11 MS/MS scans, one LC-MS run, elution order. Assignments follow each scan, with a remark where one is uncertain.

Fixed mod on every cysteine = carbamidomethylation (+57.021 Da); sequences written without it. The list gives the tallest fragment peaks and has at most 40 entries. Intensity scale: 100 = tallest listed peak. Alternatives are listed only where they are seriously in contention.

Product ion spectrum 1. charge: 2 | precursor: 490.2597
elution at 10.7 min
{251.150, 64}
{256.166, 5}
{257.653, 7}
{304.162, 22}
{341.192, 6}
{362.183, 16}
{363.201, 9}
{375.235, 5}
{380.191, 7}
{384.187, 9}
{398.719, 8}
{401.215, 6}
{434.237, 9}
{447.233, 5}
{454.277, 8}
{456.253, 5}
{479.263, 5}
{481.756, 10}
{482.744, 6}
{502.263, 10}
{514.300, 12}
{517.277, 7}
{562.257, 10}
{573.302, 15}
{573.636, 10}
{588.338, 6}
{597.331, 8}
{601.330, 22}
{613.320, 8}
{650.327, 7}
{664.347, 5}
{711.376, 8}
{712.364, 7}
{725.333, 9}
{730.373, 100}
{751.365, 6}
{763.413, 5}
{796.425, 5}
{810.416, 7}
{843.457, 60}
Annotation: no assignments
Likeliest peptide: no reliable match
A peptide near this m/z would explain some peaks: HLEVTPER, charge 2, m/z 490.76; its peaks: 251.150 [b2], 304.162 [y2], 380.191 [b3], 401.215 [y3], 479.263 [b4], 502.263 [y4], 601.330 [y5], 730.373 [y6], 843.457 [y7]

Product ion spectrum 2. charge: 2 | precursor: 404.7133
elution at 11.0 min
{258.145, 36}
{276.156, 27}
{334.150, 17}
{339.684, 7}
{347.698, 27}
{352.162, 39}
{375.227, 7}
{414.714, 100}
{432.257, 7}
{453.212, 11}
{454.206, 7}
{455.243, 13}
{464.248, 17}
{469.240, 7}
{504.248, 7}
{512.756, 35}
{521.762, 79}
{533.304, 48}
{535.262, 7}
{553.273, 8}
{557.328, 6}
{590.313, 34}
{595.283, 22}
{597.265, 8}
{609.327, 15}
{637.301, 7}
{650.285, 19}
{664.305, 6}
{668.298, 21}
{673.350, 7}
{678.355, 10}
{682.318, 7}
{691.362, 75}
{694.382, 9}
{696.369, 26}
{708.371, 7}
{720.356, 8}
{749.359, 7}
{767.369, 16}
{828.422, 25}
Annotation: 258.145 [y2-18], 276.156 [y2], 375.227 [y3], 609.327 [y5], 720.356 [y6-17]
Likeliest peptide: AQAYVEK - 0.55
Probable second peptide in the scan: GIDVHTGSAVEK, charge 3, m/z 404.88; its peaks: 590.313 [y6], 691.362 [y7], 767.369 [b8], 828.422 [y8]

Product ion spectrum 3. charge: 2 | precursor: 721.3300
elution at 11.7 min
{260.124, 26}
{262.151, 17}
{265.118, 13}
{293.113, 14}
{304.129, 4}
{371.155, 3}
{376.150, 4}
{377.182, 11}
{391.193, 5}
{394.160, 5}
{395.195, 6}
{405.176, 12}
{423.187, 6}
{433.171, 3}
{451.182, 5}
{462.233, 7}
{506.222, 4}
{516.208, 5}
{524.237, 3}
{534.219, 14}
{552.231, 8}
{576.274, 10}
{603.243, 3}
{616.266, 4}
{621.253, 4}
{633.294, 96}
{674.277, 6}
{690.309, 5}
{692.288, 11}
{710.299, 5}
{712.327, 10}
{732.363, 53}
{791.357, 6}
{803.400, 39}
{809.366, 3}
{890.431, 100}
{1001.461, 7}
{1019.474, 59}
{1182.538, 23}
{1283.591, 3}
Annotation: no assignments
Likeliest peptide: no peptide assigned

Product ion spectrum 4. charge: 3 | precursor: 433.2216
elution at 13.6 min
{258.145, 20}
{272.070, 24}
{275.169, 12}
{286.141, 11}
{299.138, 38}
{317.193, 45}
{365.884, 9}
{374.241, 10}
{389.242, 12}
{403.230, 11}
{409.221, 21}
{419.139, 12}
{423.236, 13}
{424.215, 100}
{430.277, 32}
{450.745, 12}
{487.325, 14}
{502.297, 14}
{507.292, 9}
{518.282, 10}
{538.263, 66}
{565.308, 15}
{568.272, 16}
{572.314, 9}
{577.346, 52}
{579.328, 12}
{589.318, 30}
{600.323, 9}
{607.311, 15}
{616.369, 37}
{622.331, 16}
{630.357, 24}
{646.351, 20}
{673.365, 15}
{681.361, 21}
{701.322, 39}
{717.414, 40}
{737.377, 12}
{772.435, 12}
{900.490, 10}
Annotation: no assignments
Likeliest peptide: unidentified

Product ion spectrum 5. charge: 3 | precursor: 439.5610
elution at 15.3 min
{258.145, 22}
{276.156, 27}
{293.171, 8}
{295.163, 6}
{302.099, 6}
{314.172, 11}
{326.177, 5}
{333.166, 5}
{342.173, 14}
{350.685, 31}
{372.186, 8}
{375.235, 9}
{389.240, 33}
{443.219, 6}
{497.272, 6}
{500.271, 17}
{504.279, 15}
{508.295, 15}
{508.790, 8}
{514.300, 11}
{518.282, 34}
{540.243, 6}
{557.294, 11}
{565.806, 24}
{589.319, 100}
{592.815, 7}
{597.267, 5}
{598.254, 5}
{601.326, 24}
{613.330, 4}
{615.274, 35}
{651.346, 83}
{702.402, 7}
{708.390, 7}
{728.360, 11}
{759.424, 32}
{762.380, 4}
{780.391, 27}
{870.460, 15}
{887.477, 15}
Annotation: no assignments
Likeliest peptide: no peptide assigned

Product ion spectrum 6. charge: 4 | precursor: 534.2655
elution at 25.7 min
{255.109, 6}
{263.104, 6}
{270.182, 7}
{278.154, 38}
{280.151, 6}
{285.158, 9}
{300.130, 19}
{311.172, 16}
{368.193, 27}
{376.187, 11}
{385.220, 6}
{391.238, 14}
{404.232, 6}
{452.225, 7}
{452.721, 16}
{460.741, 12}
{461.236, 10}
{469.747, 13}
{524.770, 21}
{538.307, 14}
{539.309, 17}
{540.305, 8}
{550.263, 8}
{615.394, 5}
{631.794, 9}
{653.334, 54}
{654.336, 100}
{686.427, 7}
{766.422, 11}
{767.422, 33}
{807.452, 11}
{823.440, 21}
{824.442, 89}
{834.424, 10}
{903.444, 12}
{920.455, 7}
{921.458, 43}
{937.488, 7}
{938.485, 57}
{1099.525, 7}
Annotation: no assignments
Likeliest peptide: no peptide assigned
A peptide near this m/z would explain some peaks: GANGIDFLMK, charge 2, m/z 533.27; its peaks: 278.154 [y2], 300.130 [b4], 391.238 [y3], 538.307 [y4], 653.334 [y5], 766.422 [y6], 823.440 [y7], 937.488 [y8]

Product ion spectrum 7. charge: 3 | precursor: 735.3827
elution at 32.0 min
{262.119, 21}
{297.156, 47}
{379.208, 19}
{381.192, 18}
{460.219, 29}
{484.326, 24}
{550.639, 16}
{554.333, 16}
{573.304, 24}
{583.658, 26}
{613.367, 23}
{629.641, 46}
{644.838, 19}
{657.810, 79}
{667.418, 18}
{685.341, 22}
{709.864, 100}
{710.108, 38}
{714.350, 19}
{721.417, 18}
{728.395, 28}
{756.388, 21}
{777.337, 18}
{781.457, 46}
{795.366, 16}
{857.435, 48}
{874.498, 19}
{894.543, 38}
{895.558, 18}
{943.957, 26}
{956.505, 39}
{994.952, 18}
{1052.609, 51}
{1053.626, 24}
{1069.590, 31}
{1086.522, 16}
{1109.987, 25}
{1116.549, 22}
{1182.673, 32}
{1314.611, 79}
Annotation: no assignments
Likeliest peptide: unassigned
A peptide near this m/z would explain some peaks: AGNSQAPFHILLVEDEPVIR, charge 3, m/z 735.72; its peaks: 484.326 [y4], 613.367 [y5], 728.395 [y6], 857.435 [y7], 956.505 [y8], 1069.590 [y9], 1182.673 [y10]

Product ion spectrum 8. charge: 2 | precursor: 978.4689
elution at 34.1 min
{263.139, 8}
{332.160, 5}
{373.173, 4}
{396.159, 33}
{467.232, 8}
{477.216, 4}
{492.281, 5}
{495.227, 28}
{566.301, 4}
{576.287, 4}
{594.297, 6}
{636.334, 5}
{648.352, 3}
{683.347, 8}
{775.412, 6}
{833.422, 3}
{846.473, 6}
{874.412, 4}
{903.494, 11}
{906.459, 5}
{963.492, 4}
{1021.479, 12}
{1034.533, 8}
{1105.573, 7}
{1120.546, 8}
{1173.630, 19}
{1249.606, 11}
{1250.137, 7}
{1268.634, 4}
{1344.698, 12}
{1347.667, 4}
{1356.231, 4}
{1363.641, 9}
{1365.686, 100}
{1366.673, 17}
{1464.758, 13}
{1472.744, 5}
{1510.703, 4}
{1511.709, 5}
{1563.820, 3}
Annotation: no assignments
Likeliest peptide: no peptide assigned

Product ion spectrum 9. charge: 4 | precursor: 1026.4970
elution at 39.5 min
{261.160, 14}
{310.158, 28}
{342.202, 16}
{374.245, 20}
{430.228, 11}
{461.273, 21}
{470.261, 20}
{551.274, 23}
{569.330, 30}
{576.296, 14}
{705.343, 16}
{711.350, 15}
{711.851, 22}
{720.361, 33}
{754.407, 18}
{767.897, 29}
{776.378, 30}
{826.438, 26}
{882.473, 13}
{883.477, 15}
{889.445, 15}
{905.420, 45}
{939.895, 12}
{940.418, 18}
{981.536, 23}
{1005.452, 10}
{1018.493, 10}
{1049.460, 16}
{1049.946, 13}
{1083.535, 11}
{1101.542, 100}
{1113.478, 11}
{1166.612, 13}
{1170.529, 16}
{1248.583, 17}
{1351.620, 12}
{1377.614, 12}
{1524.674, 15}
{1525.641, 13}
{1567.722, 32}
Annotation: no assignments
Likeliest peptide: none found

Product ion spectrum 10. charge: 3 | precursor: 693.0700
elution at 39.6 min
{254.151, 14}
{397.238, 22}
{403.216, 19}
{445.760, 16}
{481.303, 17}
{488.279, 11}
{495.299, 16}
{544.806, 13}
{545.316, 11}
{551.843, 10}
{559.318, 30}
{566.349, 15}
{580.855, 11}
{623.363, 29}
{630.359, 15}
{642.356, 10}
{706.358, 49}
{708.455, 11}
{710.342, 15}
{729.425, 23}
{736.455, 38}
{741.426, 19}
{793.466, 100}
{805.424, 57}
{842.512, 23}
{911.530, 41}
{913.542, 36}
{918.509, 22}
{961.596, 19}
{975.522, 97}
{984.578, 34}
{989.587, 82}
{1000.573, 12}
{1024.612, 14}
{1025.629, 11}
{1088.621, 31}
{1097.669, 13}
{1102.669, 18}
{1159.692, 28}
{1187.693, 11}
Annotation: no assignments
Likeliest peptide: no confident match

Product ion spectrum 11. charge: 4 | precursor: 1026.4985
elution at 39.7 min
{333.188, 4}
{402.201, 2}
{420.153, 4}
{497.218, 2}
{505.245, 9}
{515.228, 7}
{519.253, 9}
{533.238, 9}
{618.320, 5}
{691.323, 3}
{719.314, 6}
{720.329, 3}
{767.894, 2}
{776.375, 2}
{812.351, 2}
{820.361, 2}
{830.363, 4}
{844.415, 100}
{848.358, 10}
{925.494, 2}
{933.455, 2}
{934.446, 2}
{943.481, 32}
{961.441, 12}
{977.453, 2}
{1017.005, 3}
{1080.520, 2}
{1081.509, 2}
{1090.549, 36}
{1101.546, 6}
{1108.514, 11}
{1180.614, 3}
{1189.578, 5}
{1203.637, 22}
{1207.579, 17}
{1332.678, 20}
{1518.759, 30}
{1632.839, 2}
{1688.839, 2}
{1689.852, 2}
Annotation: no assignments
Likeliest peptide: no confident match
A peptide near this m/z would explain some peaks: MGSSGIWELFVPEVGEGTR, charge 2, m/z 1026.00; its peaks: 333.188 [y3], 420.153 [b5], 519.253 [y5], 533.238 [b6], 618.320 [y6], 719.314 [b7], 844.415 [y8], 848.358 [b8], 943.481 [y9], 961.441 [b9], 1090.549 [y10], 1108.514 [b10], 1203.637 [y11], 1207.579 [b11], 1332.678 [y12], 1518.759 [y13]

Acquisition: The biological material was derived from Myxococcus xanthus. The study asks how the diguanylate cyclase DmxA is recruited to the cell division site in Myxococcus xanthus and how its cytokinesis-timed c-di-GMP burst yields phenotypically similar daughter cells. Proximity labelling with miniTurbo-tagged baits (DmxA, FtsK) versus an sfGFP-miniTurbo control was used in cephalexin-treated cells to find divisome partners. Cells with biotin 100 µM and cephalexin 35 µg/ml for 4 h; RIPA lysis, streptavidin bead enrichment, on-bead trypsin digest, C18 desalting; nanoLC C18 40 min gradient, Orbitrap Exploris 480, data-dependent acquisition. Conditions of this sample: material: cells; treatment: biotin 100 µM and cephalexin 35 µg/ml; time: 4 h; medium: 1% CTT liquid medium; extract: streptavidin enrichment of biotinylated proteins, on-bead tryptic digest. For digestion, trypsin was used. Note that the data were acquired on Orbitrap Exploris 480 with HCD fragmentation.